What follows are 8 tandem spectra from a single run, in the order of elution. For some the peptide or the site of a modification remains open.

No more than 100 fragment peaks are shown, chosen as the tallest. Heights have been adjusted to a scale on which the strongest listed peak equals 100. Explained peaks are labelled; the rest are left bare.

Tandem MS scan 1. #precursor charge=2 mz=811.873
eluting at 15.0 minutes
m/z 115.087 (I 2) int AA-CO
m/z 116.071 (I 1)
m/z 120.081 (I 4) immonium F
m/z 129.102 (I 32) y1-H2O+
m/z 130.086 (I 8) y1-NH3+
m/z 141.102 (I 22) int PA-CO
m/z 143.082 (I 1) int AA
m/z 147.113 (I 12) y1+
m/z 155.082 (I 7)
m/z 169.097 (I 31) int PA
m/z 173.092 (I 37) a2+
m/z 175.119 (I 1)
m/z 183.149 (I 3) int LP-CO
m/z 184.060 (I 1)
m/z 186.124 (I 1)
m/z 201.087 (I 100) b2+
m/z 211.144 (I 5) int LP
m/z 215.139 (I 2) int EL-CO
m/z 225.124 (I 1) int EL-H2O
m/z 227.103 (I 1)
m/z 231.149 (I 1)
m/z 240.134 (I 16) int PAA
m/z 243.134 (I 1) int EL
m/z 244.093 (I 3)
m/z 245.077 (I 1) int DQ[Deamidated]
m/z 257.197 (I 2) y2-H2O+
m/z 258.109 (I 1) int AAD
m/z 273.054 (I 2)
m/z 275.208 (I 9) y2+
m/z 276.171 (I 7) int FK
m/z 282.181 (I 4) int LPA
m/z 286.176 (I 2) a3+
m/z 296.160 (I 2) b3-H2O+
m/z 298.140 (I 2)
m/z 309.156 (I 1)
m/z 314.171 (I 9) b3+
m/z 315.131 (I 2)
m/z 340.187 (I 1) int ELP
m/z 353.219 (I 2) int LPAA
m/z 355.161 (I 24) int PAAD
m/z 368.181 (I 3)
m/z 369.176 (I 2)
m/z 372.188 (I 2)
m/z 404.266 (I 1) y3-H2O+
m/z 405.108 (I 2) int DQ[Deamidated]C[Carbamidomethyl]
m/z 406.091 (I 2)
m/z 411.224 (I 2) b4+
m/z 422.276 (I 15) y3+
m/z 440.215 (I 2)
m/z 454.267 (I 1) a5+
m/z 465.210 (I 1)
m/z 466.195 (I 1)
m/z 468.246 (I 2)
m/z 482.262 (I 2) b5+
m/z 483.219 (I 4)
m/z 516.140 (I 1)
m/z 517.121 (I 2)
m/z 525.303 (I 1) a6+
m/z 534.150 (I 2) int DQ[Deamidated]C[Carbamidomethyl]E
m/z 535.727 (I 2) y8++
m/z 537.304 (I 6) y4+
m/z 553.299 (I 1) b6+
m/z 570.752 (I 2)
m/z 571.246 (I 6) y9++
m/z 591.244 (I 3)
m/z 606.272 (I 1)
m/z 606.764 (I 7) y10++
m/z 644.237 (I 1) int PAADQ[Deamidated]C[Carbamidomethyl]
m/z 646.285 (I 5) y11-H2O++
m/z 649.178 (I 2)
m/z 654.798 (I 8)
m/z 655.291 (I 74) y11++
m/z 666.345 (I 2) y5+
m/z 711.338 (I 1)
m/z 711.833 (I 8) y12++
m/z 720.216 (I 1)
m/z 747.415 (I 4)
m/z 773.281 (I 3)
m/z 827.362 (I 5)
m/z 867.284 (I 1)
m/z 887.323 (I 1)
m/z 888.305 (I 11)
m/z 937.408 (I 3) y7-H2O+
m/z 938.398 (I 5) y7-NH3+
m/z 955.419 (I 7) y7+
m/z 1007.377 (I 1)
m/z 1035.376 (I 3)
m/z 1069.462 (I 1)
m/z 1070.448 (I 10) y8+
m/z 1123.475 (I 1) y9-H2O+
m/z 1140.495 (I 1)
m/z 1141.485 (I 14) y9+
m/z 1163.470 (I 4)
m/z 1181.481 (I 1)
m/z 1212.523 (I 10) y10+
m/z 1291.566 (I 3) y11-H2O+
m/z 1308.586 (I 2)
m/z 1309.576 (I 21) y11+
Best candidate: AELPAADQ[Deamidated]C[Carbamidomethyl]EDFKK
Match confidence: 0.98
Also possible: none close
Elemental formula: C69H107N17O26S
Backbone bonds with an ion: 11 of 13

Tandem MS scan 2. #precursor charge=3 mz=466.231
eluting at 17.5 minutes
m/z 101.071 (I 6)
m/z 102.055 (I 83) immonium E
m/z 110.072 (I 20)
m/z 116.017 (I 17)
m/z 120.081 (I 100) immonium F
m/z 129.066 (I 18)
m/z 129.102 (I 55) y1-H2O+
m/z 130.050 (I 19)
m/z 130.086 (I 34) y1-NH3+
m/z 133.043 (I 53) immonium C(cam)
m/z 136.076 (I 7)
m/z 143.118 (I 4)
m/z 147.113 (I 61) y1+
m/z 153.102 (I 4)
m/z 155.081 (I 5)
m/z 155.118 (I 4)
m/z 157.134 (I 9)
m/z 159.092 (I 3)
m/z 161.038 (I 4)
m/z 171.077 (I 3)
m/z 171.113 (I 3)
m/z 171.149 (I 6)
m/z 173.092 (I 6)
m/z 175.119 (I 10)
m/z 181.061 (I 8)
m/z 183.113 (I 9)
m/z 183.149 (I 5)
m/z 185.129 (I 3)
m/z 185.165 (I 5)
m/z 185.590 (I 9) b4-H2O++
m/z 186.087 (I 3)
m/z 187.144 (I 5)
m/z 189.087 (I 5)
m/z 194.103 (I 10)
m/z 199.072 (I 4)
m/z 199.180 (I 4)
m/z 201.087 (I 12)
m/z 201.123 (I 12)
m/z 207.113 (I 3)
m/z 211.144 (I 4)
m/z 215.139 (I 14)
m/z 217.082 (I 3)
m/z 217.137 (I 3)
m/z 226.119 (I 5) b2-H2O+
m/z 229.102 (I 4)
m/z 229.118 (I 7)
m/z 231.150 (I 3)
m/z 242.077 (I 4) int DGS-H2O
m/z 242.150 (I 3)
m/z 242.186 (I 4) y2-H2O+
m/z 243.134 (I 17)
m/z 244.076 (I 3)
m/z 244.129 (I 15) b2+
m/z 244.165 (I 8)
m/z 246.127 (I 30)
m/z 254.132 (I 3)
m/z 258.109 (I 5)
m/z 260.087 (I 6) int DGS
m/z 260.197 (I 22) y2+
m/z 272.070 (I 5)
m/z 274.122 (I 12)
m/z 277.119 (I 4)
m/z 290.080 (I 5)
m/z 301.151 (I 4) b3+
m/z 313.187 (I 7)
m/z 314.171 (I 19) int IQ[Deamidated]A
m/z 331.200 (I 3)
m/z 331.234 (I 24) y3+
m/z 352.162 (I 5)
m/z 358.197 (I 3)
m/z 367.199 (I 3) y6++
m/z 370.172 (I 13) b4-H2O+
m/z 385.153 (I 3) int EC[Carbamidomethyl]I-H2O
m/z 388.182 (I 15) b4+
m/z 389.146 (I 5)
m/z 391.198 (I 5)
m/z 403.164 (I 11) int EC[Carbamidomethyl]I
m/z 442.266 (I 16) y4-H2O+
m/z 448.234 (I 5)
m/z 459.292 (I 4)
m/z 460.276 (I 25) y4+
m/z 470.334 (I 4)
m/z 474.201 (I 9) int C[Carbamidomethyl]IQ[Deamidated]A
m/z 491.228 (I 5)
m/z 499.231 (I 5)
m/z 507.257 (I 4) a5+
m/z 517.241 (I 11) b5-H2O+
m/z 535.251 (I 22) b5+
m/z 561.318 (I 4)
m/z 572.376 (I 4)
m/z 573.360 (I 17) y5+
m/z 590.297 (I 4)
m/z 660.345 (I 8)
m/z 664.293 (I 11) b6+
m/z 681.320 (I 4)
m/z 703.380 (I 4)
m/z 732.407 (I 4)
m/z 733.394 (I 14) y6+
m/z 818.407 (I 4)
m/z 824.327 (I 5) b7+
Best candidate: KDGSFEC[Carbamidomethyl]IQ[Deamidated]AIK
Match confidence: 0.98
Also possible: none close
Elemental formula: C60H97N15O21S
Backbone bonds with an ion: 10 of 11

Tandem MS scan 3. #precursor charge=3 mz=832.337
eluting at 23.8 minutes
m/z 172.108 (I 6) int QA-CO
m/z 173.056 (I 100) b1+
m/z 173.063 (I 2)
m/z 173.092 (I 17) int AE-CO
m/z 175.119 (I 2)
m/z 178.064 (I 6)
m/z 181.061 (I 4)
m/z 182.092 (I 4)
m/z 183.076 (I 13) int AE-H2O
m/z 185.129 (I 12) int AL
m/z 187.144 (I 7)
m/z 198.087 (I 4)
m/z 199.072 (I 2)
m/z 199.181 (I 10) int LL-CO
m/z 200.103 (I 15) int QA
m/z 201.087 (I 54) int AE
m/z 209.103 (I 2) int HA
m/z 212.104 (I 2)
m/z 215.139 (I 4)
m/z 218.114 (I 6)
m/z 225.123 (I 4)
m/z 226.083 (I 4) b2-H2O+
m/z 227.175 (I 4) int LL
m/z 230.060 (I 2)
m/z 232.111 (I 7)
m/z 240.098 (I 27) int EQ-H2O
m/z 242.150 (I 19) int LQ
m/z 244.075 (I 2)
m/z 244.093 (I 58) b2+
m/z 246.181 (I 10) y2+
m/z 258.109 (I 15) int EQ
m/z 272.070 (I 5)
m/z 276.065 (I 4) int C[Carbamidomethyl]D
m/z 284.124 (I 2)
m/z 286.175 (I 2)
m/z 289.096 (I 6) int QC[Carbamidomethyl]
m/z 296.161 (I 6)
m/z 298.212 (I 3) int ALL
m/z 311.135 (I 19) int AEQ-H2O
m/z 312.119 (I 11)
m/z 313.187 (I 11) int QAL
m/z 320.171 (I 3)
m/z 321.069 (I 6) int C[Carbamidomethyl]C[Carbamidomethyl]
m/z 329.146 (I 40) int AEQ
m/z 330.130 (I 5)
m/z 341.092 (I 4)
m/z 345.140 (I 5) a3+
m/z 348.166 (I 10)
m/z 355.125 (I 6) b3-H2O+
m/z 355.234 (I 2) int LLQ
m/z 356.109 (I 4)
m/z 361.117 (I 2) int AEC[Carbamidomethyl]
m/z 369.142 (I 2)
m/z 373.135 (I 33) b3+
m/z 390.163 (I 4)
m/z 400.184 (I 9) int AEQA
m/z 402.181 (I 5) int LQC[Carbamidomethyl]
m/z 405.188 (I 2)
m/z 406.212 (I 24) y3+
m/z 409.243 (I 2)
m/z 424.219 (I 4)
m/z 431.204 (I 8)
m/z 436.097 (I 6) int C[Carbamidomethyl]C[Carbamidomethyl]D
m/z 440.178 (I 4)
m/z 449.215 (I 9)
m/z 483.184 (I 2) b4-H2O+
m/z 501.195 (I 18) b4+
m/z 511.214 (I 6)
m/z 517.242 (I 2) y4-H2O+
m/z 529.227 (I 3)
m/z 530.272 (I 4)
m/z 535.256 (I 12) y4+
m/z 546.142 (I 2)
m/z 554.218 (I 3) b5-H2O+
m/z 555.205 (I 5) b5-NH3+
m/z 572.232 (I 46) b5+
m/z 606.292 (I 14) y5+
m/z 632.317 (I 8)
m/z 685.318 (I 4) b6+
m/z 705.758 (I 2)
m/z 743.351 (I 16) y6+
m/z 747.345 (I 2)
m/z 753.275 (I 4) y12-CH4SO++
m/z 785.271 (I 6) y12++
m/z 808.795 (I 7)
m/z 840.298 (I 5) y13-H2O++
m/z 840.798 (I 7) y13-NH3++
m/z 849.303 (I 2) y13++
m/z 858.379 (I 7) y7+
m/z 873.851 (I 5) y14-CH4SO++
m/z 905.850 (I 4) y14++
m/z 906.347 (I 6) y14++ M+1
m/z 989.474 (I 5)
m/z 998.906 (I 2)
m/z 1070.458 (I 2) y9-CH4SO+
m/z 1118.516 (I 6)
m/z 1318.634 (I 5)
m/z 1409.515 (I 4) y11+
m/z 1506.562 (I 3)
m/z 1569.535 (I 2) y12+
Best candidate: [Carbamyl]-EAEQALLQC[Carbamidomethyl]C[Carbamidomethyl]DM[Oxidation]EDHAEC[Carbamidomethyl]VK
Match confidence: 0.90
Also possible: none close
Elemental formula: C97H155N29O40S4
Backbone bonds with an ion: 15 of 19

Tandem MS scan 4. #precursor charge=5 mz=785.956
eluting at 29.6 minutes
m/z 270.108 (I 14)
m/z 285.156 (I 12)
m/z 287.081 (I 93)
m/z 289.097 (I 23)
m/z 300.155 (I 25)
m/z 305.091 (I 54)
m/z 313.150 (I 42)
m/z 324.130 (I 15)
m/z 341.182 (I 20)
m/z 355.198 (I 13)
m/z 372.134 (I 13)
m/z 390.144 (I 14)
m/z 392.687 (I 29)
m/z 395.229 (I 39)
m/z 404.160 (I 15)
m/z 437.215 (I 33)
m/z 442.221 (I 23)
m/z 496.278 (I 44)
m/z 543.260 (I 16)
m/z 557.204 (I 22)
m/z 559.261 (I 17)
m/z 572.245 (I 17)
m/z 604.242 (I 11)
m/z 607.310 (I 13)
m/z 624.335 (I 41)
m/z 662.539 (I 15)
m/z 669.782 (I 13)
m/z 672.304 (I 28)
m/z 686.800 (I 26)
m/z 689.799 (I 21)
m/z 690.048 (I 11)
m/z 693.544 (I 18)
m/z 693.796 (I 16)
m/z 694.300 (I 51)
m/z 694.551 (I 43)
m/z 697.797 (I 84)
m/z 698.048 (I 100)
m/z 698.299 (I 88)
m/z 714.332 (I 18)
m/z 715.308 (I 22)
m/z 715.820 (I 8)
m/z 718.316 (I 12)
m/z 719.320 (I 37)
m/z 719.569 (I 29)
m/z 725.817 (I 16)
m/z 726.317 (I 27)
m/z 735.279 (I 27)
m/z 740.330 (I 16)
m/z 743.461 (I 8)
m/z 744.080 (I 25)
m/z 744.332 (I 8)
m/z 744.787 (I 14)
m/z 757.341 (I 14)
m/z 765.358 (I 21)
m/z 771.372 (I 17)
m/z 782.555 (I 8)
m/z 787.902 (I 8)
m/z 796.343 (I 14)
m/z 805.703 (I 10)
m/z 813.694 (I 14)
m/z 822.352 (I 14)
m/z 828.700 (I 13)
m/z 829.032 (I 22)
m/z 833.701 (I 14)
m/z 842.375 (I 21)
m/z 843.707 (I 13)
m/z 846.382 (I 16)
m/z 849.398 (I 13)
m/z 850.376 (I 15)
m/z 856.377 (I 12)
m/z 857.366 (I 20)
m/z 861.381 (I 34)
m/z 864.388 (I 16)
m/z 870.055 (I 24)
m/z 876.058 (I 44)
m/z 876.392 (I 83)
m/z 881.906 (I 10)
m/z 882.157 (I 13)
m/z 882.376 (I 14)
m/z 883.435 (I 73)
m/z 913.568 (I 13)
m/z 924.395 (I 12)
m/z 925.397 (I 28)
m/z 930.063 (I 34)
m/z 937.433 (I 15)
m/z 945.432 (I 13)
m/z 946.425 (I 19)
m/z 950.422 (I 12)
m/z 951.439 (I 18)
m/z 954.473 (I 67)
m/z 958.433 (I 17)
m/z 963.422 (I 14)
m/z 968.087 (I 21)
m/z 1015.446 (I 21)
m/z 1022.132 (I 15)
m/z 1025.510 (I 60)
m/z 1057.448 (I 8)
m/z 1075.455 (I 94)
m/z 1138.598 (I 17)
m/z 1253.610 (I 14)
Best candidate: not identified

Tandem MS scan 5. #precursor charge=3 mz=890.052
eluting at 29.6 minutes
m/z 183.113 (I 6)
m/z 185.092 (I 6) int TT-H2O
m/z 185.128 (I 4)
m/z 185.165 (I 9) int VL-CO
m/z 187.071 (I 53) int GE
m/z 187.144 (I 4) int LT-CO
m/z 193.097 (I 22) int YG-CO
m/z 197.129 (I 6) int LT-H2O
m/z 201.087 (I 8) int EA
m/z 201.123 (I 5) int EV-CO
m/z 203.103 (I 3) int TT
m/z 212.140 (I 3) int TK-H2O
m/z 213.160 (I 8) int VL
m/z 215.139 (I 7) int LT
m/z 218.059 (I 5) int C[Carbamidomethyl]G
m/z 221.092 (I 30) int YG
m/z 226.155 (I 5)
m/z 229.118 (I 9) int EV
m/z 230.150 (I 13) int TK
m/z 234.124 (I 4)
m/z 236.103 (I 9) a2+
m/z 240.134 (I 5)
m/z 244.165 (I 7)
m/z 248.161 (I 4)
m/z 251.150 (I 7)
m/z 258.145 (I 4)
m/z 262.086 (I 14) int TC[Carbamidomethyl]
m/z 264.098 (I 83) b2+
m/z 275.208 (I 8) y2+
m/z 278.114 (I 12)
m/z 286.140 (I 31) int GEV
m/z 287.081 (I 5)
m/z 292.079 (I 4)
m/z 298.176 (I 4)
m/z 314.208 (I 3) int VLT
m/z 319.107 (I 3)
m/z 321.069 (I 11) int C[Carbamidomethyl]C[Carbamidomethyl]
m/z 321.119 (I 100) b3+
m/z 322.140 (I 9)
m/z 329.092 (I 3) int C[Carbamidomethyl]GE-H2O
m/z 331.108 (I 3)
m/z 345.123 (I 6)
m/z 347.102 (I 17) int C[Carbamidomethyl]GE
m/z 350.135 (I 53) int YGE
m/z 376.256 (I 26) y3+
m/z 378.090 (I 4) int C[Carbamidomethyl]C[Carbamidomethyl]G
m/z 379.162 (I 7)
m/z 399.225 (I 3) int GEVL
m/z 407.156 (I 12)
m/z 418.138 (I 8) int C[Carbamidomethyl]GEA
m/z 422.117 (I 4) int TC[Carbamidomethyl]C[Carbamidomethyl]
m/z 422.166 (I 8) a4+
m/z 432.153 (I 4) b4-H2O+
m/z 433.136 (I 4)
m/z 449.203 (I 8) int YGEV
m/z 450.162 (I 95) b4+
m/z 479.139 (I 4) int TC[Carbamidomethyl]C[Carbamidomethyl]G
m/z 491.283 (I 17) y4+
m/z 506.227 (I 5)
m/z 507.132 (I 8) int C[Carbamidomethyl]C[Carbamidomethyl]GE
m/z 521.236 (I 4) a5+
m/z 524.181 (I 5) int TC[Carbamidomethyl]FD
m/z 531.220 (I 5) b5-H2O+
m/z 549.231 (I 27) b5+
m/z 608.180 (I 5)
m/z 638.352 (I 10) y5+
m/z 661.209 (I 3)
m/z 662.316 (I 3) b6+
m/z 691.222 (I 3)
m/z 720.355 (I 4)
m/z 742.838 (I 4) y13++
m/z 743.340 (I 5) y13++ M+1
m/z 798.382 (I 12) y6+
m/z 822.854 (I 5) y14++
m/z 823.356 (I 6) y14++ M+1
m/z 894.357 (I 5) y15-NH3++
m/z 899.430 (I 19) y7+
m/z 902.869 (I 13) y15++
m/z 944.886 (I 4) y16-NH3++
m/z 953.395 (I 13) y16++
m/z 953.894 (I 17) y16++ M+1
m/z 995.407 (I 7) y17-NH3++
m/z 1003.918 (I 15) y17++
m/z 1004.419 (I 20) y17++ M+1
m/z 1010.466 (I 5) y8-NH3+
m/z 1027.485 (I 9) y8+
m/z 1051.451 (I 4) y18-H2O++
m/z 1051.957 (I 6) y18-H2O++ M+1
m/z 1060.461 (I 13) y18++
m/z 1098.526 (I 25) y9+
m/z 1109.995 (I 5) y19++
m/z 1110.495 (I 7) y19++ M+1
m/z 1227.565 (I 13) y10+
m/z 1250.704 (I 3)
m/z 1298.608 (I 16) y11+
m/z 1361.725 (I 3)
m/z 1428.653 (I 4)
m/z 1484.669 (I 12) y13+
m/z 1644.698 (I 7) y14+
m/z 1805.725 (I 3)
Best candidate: [Carbamyl]-GYGEVLTTC[Carbamidomethyl]C[Carbamidomethyl]GEAEAQTC[Carbamidomethyl]FDTKK
Match confidence: 0.80
Also possible: none close

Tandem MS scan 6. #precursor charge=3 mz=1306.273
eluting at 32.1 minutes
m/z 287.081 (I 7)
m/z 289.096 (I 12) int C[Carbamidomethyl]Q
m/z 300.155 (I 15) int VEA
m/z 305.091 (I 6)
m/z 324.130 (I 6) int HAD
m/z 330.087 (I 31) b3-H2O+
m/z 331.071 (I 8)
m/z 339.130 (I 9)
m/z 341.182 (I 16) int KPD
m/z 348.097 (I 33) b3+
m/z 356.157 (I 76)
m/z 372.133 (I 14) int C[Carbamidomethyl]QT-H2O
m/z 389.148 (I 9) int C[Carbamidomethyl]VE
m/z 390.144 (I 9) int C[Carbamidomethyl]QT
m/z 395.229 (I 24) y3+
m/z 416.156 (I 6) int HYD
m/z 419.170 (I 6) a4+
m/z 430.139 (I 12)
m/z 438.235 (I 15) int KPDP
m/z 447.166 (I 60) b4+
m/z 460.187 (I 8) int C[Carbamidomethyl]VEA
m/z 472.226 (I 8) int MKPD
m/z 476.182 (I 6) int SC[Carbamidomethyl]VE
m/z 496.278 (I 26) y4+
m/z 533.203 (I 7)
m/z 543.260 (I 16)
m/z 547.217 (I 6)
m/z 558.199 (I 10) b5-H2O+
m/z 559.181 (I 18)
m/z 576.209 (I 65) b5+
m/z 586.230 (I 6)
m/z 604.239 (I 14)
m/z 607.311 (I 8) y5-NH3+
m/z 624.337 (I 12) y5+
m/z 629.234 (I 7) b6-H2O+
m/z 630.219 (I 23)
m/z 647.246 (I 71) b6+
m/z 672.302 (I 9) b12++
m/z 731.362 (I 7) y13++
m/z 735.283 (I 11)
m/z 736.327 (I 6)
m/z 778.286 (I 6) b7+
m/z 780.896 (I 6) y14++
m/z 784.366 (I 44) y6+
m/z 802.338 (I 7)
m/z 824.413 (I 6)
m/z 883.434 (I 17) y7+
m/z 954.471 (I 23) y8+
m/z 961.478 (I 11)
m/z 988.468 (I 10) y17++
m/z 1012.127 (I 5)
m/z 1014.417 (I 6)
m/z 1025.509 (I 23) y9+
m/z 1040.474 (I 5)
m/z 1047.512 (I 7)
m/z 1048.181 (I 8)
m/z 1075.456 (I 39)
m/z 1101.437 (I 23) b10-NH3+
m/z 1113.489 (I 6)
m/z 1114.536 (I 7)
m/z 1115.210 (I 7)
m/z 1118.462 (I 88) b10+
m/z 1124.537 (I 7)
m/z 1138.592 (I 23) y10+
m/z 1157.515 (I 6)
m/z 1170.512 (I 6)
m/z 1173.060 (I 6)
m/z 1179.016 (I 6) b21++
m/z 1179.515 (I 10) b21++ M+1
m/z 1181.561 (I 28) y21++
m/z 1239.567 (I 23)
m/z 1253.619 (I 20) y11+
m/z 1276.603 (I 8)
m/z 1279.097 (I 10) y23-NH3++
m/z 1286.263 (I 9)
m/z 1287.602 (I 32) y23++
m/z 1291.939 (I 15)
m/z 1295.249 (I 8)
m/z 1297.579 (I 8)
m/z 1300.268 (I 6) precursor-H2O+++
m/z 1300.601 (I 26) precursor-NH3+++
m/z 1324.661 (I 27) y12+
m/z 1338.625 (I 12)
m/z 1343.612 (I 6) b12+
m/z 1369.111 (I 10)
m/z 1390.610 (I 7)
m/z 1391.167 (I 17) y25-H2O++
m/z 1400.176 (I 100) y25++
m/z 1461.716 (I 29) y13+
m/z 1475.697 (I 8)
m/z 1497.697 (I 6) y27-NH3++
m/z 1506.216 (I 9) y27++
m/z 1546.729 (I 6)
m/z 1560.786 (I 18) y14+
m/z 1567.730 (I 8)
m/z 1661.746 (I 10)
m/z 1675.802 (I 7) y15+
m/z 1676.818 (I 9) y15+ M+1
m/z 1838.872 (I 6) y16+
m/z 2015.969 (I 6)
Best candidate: [Carbamyl]-GSC[Carbamidomethyl]VEAMKPDPKPDGLSEHYDVHADIAAVC[Carbamidomethyl]QTFTK
Match confidence: 0.60
Also possible: none close

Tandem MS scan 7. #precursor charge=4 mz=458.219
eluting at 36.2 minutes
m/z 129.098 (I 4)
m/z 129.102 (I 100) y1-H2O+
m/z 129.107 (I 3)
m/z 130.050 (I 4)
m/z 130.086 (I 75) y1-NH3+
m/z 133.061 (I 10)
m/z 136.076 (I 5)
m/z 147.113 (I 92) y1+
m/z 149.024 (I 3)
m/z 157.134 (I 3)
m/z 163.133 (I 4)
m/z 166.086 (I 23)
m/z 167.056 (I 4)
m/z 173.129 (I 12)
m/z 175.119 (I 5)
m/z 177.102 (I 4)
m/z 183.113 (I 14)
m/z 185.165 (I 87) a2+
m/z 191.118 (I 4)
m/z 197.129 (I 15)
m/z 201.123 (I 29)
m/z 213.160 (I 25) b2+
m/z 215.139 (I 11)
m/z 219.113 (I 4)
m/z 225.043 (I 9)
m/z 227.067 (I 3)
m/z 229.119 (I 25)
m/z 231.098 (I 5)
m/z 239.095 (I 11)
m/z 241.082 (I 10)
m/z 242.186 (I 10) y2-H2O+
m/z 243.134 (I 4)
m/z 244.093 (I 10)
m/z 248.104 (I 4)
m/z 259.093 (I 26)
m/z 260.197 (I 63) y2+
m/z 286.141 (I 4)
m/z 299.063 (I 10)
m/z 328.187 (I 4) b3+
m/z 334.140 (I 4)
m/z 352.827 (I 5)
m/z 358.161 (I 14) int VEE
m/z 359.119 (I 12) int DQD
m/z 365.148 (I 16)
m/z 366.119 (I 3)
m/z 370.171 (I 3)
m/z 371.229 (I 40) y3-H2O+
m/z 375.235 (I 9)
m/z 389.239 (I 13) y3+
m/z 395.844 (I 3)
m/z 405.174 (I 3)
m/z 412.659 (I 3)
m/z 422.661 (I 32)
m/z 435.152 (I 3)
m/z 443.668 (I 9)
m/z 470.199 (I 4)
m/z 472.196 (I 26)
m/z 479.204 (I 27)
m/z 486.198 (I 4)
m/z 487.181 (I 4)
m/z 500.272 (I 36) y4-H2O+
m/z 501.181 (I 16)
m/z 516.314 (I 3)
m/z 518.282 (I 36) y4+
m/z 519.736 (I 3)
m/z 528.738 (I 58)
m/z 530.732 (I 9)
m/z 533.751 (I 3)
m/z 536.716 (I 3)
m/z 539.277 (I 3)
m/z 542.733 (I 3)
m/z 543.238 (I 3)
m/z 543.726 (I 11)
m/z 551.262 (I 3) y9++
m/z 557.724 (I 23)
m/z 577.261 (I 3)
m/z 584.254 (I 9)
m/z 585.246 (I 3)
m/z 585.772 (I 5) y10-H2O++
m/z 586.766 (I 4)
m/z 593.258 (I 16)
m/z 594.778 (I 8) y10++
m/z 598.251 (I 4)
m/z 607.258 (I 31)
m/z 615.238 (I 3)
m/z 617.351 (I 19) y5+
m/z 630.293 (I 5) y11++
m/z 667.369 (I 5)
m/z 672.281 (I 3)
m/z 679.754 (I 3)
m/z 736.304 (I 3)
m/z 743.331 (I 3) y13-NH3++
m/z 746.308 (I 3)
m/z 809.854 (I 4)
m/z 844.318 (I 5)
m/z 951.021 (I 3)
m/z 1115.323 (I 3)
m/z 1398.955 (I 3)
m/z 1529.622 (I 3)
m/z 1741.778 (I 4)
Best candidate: VIDQDASGFIEVEELK plus a calcium ion in place of two protons (+37.947 Da), site not determined
Match confidence: 0.90
Also possible: none close

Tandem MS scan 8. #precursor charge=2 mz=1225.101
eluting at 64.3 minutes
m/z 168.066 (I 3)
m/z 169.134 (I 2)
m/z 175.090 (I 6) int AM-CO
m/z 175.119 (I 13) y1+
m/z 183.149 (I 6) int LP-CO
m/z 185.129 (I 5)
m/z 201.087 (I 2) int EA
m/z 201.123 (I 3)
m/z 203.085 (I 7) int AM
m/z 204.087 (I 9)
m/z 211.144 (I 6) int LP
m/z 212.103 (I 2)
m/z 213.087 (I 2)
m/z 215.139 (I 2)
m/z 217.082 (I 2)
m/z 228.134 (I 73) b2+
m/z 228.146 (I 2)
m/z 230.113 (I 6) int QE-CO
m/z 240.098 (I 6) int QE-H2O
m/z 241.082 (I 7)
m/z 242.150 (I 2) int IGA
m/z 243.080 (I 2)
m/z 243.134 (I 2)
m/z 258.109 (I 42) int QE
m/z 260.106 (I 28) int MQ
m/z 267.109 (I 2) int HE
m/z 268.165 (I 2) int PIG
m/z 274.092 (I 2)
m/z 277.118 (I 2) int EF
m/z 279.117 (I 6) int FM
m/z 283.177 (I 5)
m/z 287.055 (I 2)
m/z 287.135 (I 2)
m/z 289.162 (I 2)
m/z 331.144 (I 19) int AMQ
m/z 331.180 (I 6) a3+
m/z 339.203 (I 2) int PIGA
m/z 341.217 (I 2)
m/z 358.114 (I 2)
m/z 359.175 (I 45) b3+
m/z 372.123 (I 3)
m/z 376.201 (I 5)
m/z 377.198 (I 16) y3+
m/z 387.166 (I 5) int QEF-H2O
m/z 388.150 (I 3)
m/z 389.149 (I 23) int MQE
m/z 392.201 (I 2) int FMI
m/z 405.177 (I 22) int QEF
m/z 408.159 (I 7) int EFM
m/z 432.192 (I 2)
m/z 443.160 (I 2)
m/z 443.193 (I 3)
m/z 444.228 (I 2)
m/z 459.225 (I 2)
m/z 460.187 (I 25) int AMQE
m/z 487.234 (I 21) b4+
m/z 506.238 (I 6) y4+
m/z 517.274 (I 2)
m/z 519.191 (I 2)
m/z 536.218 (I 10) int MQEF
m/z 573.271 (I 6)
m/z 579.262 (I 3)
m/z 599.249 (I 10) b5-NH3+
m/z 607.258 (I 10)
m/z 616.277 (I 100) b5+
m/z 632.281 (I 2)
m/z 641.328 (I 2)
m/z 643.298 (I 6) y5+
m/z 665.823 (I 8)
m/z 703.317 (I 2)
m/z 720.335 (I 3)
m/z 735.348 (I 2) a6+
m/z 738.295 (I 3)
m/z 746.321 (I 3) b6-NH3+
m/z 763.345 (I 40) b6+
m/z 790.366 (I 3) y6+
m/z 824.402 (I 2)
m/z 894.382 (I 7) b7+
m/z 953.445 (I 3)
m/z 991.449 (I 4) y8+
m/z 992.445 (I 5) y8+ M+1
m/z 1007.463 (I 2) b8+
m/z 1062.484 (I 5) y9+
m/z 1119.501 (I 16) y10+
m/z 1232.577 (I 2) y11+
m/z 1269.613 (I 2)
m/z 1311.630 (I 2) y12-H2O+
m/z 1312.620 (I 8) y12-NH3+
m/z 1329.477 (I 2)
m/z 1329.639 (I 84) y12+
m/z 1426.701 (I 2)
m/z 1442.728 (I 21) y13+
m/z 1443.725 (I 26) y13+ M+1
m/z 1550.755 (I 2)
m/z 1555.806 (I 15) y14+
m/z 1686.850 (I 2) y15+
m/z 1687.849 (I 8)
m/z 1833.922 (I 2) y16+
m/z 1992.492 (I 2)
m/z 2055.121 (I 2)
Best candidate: [Carbamyl]-LAMQEFMILPIGASNFHEAMR
Match confidence: 0.90
Also possible: none close
Elemental formula: C108H169N29O30S3
Backbone bonds with an ion: 17 of 20

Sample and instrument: Digestion: trypsin. Which instrument and fragmentation? Q Exactive and HCD.